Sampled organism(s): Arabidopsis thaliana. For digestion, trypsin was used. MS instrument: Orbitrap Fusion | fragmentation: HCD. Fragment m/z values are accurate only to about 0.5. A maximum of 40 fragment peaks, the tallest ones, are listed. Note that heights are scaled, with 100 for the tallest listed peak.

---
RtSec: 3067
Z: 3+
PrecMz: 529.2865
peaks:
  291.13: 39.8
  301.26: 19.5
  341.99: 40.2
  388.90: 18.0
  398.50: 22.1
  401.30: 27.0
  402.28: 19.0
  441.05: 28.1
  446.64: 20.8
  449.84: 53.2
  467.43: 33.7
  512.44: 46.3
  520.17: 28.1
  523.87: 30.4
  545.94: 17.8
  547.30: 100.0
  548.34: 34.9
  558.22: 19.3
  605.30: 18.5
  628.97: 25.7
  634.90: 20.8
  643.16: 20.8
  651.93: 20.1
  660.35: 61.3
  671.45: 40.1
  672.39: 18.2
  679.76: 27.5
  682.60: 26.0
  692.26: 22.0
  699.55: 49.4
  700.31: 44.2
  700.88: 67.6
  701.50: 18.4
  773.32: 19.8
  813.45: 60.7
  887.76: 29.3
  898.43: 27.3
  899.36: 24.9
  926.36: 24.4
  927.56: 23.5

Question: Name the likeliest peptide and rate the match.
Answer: WNRLENLLQQGSK
Est. probability: 99%

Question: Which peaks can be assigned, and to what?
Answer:
  291.13 y3
  547.30 y5
  660.35 y6
  773.32 y7
  700.88 y12(2+)
  467.43 y12(3+)
  301.26 b2
  813.45 b6
  926.36 b7
  520.17 b8(2+)
  401.30 y4-H2O
  548.34 y5 iso1

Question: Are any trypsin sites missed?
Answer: The missed-cleavage count is 1, with no cut after R3.

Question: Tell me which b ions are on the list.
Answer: b2, b6, b7 and b8.